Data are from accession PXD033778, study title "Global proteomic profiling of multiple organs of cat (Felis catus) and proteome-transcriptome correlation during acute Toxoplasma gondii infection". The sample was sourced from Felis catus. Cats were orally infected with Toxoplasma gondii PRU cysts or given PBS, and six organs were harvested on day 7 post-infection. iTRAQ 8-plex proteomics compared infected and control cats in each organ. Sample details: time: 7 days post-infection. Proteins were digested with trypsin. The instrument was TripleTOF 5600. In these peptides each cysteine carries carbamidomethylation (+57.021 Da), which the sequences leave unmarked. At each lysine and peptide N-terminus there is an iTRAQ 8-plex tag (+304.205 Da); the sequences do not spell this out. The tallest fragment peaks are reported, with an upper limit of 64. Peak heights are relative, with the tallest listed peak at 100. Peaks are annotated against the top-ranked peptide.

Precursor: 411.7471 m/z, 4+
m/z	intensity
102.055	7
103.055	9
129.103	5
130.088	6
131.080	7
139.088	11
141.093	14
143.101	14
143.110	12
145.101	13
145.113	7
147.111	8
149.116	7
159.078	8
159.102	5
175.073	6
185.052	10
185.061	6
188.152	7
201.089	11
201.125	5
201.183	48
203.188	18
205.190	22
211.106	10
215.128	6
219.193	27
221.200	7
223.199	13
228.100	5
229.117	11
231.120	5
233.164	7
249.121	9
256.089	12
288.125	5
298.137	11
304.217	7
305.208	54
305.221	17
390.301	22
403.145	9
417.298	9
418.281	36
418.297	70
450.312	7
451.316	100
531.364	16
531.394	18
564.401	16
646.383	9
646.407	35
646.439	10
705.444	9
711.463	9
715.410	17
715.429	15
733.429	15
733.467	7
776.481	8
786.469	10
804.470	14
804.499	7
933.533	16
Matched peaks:
ion	m/z
y1	451.32
y2	564.40
y3	711.46
b1	418.30
b3	646.41
b4	733.43
b5	804.47
b6	933.53
b4-H2O	715.43
b5-H2O	786.47
a1	390.30
a4	705.44
a5	776.48
internal DSAE	403.15
imm(E)	102.06
Peptide: ILDSAEFIK
Reliability: 99%
Chemical formula: C62[13C]14H126N16[15N]2O21
Precursor mass error: -9.9 ppm
Explained intensity: 37%
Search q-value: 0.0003
Source protein: General transcription factor IIi (GTF2I, A0ABI7YDT9)
Protein positions: 930-938
Precursor neutral mass: 1642.959 Da
Residues the ladder does not order: L2-D3